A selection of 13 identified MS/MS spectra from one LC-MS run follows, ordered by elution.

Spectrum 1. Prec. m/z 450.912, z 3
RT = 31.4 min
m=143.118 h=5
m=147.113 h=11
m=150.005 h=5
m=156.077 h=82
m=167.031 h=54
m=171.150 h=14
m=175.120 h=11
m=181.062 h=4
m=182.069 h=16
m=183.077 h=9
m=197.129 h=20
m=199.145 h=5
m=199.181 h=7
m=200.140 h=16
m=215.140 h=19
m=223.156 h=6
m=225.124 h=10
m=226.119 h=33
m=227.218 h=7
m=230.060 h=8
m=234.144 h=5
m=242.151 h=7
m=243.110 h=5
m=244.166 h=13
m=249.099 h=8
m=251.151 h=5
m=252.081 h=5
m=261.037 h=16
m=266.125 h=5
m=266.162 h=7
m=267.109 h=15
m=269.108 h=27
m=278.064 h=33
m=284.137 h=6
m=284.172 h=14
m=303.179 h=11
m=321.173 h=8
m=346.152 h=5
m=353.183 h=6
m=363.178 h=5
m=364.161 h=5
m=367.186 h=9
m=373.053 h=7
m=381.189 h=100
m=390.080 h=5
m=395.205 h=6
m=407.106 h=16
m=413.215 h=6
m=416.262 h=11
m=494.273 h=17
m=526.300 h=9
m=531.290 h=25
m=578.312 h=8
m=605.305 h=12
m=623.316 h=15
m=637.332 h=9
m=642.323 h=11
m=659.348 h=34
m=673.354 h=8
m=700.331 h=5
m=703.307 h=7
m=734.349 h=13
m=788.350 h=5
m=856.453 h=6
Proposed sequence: MHIITTQIEHK
Confidence: fairly high, 90%
Alternatives: none found
Calculated monoisotopic mass: 1349.7126 Da; Order not shown by the fragments: M1-H2, T5-Q7
Ions assigned: 147.113 y1+ | 266.162 y2-H2O+ | 269.108 b2+ | 284.172 y2+ | 395.205 y3-H2O+ | 413.215 y3+ | 526.300 y4+ | 578.312 b5-H2O+ | 637.332 y5-NH3+ | 856.453 y7+

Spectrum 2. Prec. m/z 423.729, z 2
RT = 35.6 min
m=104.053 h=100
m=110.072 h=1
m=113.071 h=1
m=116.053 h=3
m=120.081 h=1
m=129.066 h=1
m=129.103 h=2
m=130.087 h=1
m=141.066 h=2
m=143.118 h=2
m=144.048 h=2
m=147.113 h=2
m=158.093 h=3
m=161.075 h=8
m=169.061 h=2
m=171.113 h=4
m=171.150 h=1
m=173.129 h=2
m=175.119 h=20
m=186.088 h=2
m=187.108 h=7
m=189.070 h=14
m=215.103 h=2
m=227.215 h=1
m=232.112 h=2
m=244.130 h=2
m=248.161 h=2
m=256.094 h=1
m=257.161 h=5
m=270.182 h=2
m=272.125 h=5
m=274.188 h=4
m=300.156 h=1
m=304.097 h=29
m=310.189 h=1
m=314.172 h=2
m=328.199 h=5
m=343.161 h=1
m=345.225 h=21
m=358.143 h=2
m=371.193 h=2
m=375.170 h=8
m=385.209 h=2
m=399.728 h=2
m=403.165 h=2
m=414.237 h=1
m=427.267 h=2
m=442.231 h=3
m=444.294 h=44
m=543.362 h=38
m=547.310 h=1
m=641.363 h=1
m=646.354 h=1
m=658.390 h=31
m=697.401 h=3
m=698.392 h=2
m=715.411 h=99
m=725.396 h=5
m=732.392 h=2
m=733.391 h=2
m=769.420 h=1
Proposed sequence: MGDVVAVR
Confidence: high, 99%
Alternatives: none found
Calculated monoisotopic mass: 845.4429 Da; Order not shown by the fragments: none
Ions assigned: 104.053 imm(M) | 143.118 int. VA-CO | 158.093 y1-NH3+ | 161.075 a2+ | 171.113 int. VA | 175.119 y1+ | 187.108 int. DV-CO | 189.070 b2+ | 215.103 int. DV | 257.161 y2-NH3+ | 270.182 int. VVA | 272.125 int. GDV | 274.188 y2+ | 304.097 b3+ | 314.172 int. DVV | 328.199 y3-NH3+ | 345.225 y3+ | 371.193 int. GDVV | 375.170 a4+ | 385.209 int. DVVA | 403.165 b4+ | 427.267 y4-NH3+ | 444.294 y4+ | 543.362 y5+ | 641.363 y6-NH3+ | 658.390 y6+ | 697.401 y7-H2O+ | 698.392 y7-NH3+ | 715.411 y7+

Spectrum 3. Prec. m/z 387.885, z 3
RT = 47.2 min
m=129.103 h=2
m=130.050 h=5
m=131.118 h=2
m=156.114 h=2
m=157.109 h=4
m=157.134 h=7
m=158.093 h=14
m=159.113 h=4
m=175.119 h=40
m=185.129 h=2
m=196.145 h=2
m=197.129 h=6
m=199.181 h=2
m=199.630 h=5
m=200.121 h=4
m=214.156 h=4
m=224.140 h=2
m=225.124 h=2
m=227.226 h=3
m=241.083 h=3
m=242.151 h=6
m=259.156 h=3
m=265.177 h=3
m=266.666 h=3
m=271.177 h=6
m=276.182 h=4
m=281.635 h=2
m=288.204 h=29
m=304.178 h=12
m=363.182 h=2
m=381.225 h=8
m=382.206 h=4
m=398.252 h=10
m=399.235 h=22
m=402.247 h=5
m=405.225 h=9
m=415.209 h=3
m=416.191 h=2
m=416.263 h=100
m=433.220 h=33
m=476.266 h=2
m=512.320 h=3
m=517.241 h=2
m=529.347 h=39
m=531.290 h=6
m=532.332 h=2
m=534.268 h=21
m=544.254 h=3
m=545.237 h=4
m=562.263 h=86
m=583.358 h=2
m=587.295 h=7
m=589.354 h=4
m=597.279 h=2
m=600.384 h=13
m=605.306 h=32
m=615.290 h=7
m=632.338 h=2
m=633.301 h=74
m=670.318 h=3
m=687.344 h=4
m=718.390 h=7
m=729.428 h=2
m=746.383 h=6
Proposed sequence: RFEEAIQLR
Confidence: high, 99%
Alternatives: none found
Calculated monoisotopic mass: 1160.6302 Da; Order not shown by the fragments: R1-F2
Ions assigned: 157.109 y1-H2O+ | 157.134 int. AI-CO | 158.093 y1-NH3+ | 175.119 y1+ | 185.129 int. AI | 200.121 y3-NH3++ | 214.156 int. IQ-CO | 242.151 int. IQ | 265.177 y4++ | 271.177 y2-NH3+ | 276.182 a2+ | 281.635 b4++ | 288.204 y2+ | 304.178 b2+ | 382.206 prec-NH3+++ | 398.252 y3-H2O+ | 399.235 y3-NH3+ | 405.225 a3+ | 415.209 b3-H2O+ | 416.191 b3-NH3+ | 416.263 y3+ | 433.220 b3+ | 512.320 y4-NH3+ | 529.347 y4+ | 534.268 a4+ | 544.254 b4-H2O+ | 545.237 b4-NH3+ | 562.263 b4+ | 583.358 y5-NH3+ | 600.384 y5+ | 605.306 a5+ | 615.290 b5-H2O+ | 633.301 b5+ | 718.390 a6+ | 729.428 y6+ | 746.383 b6+

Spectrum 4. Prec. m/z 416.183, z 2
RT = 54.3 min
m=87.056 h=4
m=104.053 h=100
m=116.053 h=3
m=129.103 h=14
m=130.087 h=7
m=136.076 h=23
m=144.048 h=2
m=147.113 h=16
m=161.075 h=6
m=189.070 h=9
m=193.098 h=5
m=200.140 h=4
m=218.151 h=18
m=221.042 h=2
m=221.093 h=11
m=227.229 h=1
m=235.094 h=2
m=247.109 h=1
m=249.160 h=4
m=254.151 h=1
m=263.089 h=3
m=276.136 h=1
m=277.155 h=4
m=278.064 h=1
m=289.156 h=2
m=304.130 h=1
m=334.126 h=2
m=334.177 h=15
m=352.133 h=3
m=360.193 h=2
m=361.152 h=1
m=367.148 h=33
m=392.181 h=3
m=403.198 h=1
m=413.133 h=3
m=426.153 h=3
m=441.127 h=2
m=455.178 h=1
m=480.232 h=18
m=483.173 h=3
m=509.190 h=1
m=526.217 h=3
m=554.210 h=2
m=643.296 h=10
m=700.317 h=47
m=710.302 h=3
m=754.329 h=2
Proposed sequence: MGYLC[+45.9877]AK
Confidence: fairly high, 90%
Alternatives: none found
Ions assigned: 104.053 imm(M) | 129.103 y1-H2O+ | 130.087 y1-NH3+ | 136.076 imm(Y) | 147.113 y1+ | 161.075 a2+ | 189.070 b2+ | 193.098 int. GY-CO | 200.140 y2-H2O+ | 218.151 y2+ | 221.042 int. C[+45.9877]A | 221.093 int. GY | 235.094 int. LC[+45.9877]-CO | 249.160 int. YL-CO | 263.089 int. LC[+45.9877] | 277.155 int. YL | 334.126 b3-H2O+ | 334.177 int. GYL | 352.133 b3+ | 367.148 y3+ | 426.153 int. YLC[+45.9877] | 480.232 y4+ | 483.173 int. GYLC[+45.9877] | 643.296 y5+ | 700.317 y6+

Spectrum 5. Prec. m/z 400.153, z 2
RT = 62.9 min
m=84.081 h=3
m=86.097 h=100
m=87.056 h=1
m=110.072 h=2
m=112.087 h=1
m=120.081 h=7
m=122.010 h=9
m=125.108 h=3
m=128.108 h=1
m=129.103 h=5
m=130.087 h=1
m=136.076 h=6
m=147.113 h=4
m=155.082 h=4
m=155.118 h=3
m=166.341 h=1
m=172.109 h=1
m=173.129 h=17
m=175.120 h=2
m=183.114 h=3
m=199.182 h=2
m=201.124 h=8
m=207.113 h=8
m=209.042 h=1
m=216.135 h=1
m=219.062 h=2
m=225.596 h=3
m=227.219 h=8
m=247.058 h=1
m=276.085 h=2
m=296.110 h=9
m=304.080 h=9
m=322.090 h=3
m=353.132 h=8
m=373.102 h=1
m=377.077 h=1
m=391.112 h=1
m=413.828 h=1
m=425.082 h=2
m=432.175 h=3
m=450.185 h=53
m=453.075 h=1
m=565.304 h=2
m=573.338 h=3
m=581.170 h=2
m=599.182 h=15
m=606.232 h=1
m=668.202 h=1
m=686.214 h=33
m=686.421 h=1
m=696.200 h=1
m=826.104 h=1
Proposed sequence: LSC[+45.9877]PGC[+45.9877]K
Confidence: fairly high, 90%
Alternatives: none found
Ions assigned: 84.081 imm(K-NH3) | 86.097 imm(L/I) | 129.103 y1-H2O+ | 130.087 y1-NH3+ | 147.113 y1+ | 155.082 int. PG | 173.129 a2+ | 183.114 b2-H2O+ | 201.124 b2+ | 219.062 int. C[+45.9877]P-CO | 225.596 y4++ | 247.058 int. C[+45.9877]P | 296.110 y2+ | 304.080 int. C[+45.9877]PG | 353.132 y3+ | 391.112 int. SC[+45.9877]PG | 432.175 y4-H2O+ | 450.185 y4+ | 453.075 int. C[+45.9877]PGC[+45.9877] | 599.182 y5+ | 668.202 y6-H2O+ | 686.214 y6+

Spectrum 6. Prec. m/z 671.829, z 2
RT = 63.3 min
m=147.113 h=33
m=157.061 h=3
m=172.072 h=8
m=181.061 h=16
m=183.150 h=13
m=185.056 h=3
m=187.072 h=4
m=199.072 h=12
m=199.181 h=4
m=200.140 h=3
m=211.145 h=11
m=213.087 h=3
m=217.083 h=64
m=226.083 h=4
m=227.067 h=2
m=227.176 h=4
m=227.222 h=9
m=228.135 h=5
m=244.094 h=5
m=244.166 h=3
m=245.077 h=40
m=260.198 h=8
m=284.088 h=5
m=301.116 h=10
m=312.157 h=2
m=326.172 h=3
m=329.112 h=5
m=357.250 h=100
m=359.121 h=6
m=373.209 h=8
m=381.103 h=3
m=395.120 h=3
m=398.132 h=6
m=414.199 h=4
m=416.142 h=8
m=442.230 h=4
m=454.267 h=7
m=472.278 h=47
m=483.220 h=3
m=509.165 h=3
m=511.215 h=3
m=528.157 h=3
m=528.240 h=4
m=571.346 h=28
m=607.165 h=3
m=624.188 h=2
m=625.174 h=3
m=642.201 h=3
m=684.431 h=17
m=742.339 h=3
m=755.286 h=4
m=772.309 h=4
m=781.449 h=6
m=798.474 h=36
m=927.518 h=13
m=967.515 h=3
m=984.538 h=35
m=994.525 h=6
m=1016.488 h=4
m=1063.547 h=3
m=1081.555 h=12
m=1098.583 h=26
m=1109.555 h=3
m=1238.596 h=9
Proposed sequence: DENGENLVDPIK
Confidence: high, 99%
Alternatives: none found
Calculated monoisotopic mass: 1341.6412 Da; Order not shown by the fragments: D1-E2
Ions assigned: 147.113 y1+ | 172.072 int. NG | 183.150 int. PI-CO | 187.072 int. GE | 200.140 int. NL-CO | 211.145 int. PI | 213.087 int. DP | 217.083 a2+ | 226.083 int. EN-H2O | 227.067 b2-H2O+ | 228.135 int. NL | 244.094 int. EN | 245.077 b2+ | 260.198 y2+ | 301.116 int. ENG | 312.157 int. VDP | 326.172 int. DPI | 357.250 y3+ | 359.121 b3+ | 398.132 b4-H2O+ | 414.199 int. GENL | 416.142 b4+ | 442.230 int. NLVD | 454.267 y4-H2O+ | 472.278 y4+ | 528.157 b5-NH3+ | 571.346 y5+ | 642.201 b6-NH3+ | 684.431 y6+ | 755.286 b7-NH3+ | 772.309 b7+ | 781.449 y7-NH3+ | 798.474 y7+ | 927.518 y8+ | 967.515 y9-NH3+ | 984.538 y9+ | 1081.555 y10-NH3+ | 1098.583 y10+

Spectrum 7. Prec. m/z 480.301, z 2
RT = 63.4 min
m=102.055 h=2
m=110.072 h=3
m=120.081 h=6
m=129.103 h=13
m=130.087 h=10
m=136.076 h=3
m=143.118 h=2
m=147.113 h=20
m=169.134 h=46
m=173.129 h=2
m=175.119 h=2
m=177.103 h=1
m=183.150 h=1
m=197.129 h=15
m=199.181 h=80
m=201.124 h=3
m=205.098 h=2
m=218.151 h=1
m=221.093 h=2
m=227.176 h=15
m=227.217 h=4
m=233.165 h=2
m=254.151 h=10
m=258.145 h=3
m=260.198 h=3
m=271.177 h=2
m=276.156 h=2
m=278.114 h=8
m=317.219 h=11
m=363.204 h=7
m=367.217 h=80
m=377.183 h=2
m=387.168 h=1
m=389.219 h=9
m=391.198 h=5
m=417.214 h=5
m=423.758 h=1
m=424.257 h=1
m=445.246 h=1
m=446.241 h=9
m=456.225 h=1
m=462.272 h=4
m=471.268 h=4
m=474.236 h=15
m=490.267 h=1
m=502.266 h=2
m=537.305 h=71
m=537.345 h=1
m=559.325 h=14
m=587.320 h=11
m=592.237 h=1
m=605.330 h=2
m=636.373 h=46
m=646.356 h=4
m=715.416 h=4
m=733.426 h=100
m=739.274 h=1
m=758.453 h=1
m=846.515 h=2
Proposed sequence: LLPVGYGIK
Confidence: high, 99%
Alternatives: none found
Calculated monoisotopic mass: 958.5852 Da; Order not shown by the fragments: G5-Y6
Ions assigned: 129.103 y1-H2O+ | 130.087 y1-NH3+ | 136.076 imm(Y) | 147.113 y1+ | 169.134 int. PV-CO | 197.129 int. PV | 199.181 a2+ | 221.093 int. GY | 227.176 b2+ | 254.151 int. PVG | 260.198 y2+ | 278.114 int. GYG | 317.219 y3+ | 367.217 y7++ | 377.183 int. VGYG | 391.198 int. GYGI | 417.214 int. PVGY | 423.758 y8++ | 462.272 y4-H2O+ | 474.236 int. PVGYG | 537.305 y5+ | 587.320 int. PVGYGI | 636.373 y6+ | 733.426 y7+ | 846.515 y8+

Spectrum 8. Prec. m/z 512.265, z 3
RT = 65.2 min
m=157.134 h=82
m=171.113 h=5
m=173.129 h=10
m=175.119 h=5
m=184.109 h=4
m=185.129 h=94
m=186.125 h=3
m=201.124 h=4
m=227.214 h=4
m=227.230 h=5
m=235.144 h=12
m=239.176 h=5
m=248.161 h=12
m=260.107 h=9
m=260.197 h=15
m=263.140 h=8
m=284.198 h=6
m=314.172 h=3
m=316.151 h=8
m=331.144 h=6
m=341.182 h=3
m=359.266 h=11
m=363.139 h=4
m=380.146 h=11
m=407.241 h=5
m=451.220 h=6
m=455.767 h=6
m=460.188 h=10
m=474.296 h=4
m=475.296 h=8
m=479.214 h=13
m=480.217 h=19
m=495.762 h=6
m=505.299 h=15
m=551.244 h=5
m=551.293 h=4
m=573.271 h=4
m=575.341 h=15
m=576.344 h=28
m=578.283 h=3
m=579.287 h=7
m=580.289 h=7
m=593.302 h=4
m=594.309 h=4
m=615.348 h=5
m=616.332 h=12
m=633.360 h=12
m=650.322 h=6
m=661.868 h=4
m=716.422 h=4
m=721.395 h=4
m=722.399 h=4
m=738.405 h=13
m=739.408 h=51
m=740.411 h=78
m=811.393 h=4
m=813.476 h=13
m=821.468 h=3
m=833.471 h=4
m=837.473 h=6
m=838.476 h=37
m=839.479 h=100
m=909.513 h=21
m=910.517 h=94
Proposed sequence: MQAELESLQGTVTK
Confidence: fairly high, 90%
Alternatives: none found
Calculated monoisotopic mass: 1533.7709 Da; Order not shown by the fragments: M1-Q2, S7-L8, G10-V12, T13-K14
Ions assigned: 248.161 y2+ | 260.107 b2+ | 331.144 b3+ | 460.188 b4+ | 505.299 y5+ | 573.271 b5+ | 594.309 y11-NH3++ | 615.348 y6-H2O+ | 616.332 y6-NH3+ | 633.360 y6+ | 833.471 y8+
Probably co-isolated: IAVYTDVLK, charge 2, m/z 511.30; its peaks: 185.129 b2+ | 260.197 y2+ | 284.198 b3+ | 359.266 y3+ | 474.296 y4+ | 575.341 y5+ | 738.405 y6+ | 837.473 y7+

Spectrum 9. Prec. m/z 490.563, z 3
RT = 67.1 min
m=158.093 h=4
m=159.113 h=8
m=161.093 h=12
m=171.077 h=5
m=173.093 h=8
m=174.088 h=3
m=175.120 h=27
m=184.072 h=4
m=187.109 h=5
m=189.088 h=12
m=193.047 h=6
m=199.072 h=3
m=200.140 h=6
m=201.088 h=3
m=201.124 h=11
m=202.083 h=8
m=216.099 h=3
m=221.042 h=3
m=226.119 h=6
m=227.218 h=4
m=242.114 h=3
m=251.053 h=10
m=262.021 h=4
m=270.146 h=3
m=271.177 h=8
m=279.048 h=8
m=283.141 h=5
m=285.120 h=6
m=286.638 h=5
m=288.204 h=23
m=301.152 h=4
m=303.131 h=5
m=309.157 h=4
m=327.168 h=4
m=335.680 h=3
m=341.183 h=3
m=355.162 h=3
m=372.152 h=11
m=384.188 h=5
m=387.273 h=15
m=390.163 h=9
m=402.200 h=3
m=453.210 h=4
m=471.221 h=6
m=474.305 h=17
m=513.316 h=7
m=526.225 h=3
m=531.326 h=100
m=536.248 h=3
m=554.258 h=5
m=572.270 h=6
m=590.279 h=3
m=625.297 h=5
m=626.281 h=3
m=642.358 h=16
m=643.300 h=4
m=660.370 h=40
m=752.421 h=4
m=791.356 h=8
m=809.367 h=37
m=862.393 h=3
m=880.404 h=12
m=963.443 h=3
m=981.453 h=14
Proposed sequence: STNSVTAC[+45.9877]EGSVLR
Confidence: fairly high, 90%
Alternatives: none found
Ions assigned: 158.093 y1-NH3+ | 159.113 int. SV-CO | 161.093 a2+ | 171.077 b2-H2O+ | 173.093 int. TA | 174.088 int. NS-CO | 175.120 y1+ | 184.072 int. NS-H2O | 187.109 int. SV | 189.088 b2+ | 193.047 int. AC[+45.9877]-CO | 201.124 int. VT | 202.083 int. NS | 216.099 int. TN | 221.042 int. AC[+45.9877] | 251.053 int. C[+45.9877]E-CO | 271.177 y2-NH3+ | 279.048 int. C[+45.9877]E | 283.141 int. NSV-H2O | 285.120 b3-H2O+ | 288.204 y2+ | 301.152 int. NSV | 303.131 b3+ | 372.152 b4-H2O+ | 387.273 y3+ | 390.163 b4+ | 402.200 int. TNSV | 471.221 b5-H2O+ | 474.305 y4+ | 513.316 y5-H2O+ | 531.326 y5+ | 572.270 b6-H2O+ | 590.279 b6+ | 642.358 y6-H2O+ | 643.300 b7-H2O+ | 660.370 y6+ | 791.356 y7-H2O+ | 809.367 y7+ | 862.393 y8-H2O+ | 880.404 y8+ | 963.443 y9-H2O+ | 981.453 y9+

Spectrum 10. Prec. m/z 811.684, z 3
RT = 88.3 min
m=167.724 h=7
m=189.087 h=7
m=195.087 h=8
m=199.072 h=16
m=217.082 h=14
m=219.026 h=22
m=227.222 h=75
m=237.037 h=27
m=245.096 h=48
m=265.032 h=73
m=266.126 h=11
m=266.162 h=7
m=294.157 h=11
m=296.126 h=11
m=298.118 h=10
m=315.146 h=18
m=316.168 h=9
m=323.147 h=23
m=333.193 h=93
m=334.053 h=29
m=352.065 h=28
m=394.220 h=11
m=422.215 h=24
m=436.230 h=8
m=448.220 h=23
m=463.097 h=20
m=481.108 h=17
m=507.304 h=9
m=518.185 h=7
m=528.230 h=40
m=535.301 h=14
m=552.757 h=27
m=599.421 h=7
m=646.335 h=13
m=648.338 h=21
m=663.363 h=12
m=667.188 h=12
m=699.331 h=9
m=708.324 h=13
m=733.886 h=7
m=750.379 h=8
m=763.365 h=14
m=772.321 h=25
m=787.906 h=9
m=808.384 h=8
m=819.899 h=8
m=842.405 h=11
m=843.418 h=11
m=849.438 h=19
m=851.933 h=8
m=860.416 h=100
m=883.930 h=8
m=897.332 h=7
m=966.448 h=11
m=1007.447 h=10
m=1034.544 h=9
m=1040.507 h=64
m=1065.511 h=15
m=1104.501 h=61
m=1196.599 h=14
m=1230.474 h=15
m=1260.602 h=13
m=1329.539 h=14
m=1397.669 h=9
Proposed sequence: C[+45.9877]DSEWQLGAHGVPM[+15.9949]PDTVDWK
Confidence: fairly high, 90%
Alternatives: none found
Ions assigned: 189.087 int. SE-CO | 195.087 int. HG | 199.072 int. SE-H2O | 217.082 int. SE | 237.037 a2+ | 245.096 int. PM[+15.9949] | 265.032 b2+ | 266.126 int. GAH | 294.157 int. HGV | 315.146 int. WQ | 316.168 y2-NH3+ | 323.147 int. GAHG | 333.193 y2+ | 334.053 b3-H2O+ | 352.065 b3+ | 448.220 y3+ | 463.097 b4-H2O+ | 481.108 b4+ | 528.230 int. PDTVD | 552.757 y9++ | 648.338 y5+ | 667.188 b5+ | 699.331 y12++ | 763.365 y6+ | 787.906 y15-CH4SO++ | 819.899 y15++ | 842.405 y7-H2O+ | 851.933 y16-CH4SO++ | 860.416 y7+ | 883.930 y16++ | 1007.447 y8+ | 1040.507 y9-CH4SO+ | 1104.501 y9+ | 1196.599 y11-CH4SO+ | 1230.474 b11+ | 1260.602 y11+ | 1329.539 b12+ | 1397.669 y12+

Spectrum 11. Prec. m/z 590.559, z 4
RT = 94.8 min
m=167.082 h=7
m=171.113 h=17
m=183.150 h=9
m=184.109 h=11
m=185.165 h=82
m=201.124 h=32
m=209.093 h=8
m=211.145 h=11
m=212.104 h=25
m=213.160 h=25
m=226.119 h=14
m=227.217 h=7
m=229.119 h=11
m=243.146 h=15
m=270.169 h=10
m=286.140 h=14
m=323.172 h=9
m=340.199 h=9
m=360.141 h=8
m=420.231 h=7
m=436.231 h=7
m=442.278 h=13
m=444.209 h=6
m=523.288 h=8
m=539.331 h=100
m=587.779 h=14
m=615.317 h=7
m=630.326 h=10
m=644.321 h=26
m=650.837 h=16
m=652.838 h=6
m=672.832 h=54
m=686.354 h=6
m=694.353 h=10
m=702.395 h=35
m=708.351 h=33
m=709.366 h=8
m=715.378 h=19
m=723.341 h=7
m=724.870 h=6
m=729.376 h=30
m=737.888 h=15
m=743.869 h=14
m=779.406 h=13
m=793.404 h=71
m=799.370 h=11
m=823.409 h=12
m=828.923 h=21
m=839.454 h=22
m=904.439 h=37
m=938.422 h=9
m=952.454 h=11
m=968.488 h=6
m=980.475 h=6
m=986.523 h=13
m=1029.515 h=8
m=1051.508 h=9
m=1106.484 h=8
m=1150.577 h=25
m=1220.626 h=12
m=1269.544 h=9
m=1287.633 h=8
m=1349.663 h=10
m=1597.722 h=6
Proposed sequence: LVPNKPLC[+45.9877]VESFFHYPPLGR
Confidence: fairly high, 90%
Alternatives: none found
Ions assigned: 185.165 a2+ | 213.160 b2+ | 270.169 y5++ | 340.199 int. PNK | 360.141 int. PLC[+45.9877] | 420.231 y7++ | 442.278 y4+ | 539.331 y5+ | 702.395 y6+ | 724.870 y12++ | 799.370 y13++ | 839.454 y7+ | 904.439 y15++ | 968.488 y16++ | 986.523 y8+ | 1220.626 y10+ | 1349.663 y11+ | 1597.722 y13+
Probably co-isolated: DLENWFQTK, charge 2, m/z 590.79; its peaks: 229.119 b2+ | 523.288 y4+ | 709.366 y5+ | 823.409 y6+ | 952.454 y7+

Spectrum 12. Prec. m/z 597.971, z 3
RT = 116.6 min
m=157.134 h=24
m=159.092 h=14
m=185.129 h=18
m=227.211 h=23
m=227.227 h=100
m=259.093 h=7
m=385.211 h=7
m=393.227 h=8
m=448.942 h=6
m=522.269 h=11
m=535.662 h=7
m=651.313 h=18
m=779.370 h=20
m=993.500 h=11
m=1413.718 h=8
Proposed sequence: ALEVAWETLQEEFAR
Confidence: fairly high, 90%
Alternatives: none found
Calculated monoisotopic mass: 1790.8839 Da; Order not shown by the fragments: A1-L2, E3-E7, T8-L9, F13-R15
Ions assigned: 157.134 a2+ | 159.092 imm(W) | 185.129 b2+ | 259.093 int. EE | 393.227 y3+ | 522.269 y4+ | 651.313 y5+ | 779.370 y6+ | 993.500 y8+

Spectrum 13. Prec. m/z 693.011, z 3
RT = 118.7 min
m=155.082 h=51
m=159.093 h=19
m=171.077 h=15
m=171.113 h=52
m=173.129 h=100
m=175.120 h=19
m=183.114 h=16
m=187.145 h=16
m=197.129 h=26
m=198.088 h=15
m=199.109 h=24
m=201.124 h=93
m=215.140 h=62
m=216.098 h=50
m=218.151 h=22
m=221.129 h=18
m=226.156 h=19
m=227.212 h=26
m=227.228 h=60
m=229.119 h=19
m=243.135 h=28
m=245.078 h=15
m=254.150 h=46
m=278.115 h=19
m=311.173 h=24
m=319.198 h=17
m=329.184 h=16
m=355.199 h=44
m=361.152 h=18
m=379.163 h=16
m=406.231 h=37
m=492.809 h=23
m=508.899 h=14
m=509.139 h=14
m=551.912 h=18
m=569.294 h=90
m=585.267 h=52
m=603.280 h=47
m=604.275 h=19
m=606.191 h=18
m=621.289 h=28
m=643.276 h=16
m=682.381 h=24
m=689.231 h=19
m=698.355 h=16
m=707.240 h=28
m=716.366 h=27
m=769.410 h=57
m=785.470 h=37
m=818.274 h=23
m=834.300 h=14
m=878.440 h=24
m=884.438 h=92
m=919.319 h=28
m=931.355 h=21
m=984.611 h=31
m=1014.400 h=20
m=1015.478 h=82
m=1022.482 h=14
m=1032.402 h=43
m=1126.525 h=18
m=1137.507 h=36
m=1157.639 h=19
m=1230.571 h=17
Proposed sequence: ELYNTILSQMDSIYSTAK
Confidence: high, 99%
Alternatives: none found
Calculated monoisotopic mass: 2076.0085 Da; Order not shown by the fragments: E1-L2, Y3-T5, S8-Q9, A17-K18
Ions assigned: 201.124 y2-NH3+ | 215.140 a2+ | 218.151 y2+ | 243.135 b2+ | 311.173 int. NTI-H2O | 319.198 y3+ | 329.184 int. NTI | 361.152 int. YNT-H2O | 379.163 int. YNT | 406.231 y4+ | 569.294 y5+ | 603.280 b5-H2O+ | 621.289 b5+ | 682.381 y6+ | 716.366 b6-H2O+ | 769.410 y7+ | 884.438 y8+ | 1015.478 y9+ | 1230.571 y11+

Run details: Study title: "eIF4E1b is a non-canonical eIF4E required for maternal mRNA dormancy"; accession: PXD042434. The material is from Danio rerio. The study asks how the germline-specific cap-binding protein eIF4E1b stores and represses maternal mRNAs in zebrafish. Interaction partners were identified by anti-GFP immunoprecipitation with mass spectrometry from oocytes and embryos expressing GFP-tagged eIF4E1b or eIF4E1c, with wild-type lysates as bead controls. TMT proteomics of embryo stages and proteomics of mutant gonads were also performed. Enzymatic digestion was performed using trypsin. Precursor fragmentation: HCD.